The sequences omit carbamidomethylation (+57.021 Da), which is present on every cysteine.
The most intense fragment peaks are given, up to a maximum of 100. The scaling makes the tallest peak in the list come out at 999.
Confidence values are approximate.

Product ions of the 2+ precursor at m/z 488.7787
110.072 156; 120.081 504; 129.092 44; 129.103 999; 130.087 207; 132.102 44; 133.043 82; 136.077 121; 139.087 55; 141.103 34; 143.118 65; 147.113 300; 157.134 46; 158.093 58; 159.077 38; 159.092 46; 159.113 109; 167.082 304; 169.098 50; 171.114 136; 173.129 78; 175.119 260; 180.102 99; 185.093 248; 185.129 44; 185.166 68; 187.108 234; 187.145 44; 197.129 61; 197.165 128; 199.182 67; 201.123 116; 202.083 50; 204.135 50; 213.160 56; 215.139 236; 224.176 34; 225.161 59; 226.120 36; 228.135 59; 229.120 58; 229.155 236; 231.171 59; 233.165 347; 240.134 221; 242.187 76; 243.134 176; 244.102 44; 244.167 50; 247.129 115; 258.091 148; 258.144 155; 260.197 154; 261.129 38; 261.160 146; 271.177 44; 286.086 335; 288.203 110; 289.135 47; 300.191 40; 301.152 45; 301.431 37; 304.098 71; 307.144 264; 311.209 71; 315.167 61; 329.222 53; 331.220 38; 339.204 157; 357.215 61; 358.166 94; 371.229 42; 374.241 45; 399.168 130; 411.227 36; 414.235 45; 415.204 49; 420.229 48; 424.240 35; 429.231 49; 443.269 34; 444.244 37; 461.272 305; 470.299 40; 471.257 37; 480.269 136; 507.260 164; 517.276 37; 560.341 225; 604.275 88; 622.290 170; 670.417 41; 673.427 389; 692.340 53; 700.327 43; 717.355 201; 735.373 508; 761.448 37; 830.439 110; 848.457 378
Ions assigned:
y1 +K	147.11
y2 +C	307.14
y3 +L	420.23
y4 +S	507.26
y5 +D	622.29
y6 +L	735.37
y7 +L	848.46
b2 +KL	242.19
b4 +LD	470.30
b6 +SL	670.42
b7 +C	830.44
y1-H2O	129.10
y1-NH3	130.09
y2-H2O	289.14
y5-H2O	604.28
y6-H2O	717.36
b2-H2O	224.18
b2-NH3	225.16
p-NH3 2+	480.27
Imm-C(cam)	133.04
Candidates:
1. KLLDSLCK | 99%
Formula: C42H77N11O13S
Calculated monoisotopic mass: 975.5423 Da
Share of listed intensity explained: 32%
Organism: Danio rerio
Observed mass: 975.543 Da
Residues the ladder does not order: none

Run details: The sample was prepared from Danio rerio. Sample details: material: gastrointestinal tract. Proteins were cut into peptides with trypsin. Instrument = Q Exactive HF; fragmentation = HCD.